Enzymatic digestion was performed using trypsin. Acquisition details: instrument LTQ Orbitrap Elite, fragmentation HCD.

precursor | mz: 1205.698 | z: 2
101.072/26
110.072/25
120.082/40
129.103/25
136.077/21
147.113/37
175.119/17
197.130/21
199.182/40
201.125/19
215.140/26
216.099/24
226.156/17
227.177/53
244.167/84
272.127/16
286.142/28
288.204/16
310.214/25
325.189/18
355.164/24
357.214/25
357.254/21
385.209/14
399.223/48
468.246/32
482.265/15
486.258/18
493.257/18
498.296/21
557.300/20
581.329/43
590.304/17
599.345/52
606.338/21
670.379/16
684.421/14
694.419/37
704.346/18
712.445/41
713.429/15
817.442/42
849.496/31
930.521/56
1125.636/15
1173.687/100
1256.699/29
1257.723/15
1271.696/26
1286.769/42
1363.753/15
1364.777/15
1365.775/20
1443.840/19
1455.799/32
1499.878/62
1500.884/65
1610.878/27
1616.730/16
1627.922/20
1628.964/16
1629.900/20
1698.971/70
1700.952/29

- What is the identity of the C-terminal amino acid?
  Lysine (K).

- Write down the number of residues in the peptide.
  Length: 23 residues.

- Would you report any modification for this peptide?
  No, none.

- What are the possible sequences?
  LLGDVTIAQGGVLPNIHQNLLPK
Estimated confidence: firm, 99%
Not ruled out: none found

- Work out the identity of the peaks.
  {"y10": 1173.687, "y2": 244.167, "b17": 1698.971, "y14 M+1": 1500.884, "y14": 1499.878, "b2": 227.177, "b6": 599.345, "b4": 399.223, "b6-H2O": 581.329, "y11": 1286.769, "y6": 712.445, "a2": 199.182, "y1": 147.113, "b7-H2O": 694.419, "y7": 849.496, "internal LGD": 286.142, "immonium Q": 101.072, "internal TI": 215.140, "internal VLP": 310.214, "y1-H2O": 129.103, "immonium H": 110.072, "y3": 357.254, "b5": 498.296, "internal TI-H2O": 197.130, "y15": 1627.922, "internal VT": 201.125, "internal NIHQ": 493.257, "internal LPN": 325.189, "y2-H2O": 226.156, "internal GDV": 272.127, "y13-NH3^2": 713.429, "internal LGDV": 385.209}

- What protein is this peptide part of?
  Histone H2A.1 (HTA1, Q59SU5), residues 97 to 119.

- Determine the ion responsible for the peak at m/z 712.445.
  At m/z 712.445 the ion is y6, which denotes the last 6 residues (QNLLPK), charge 1+.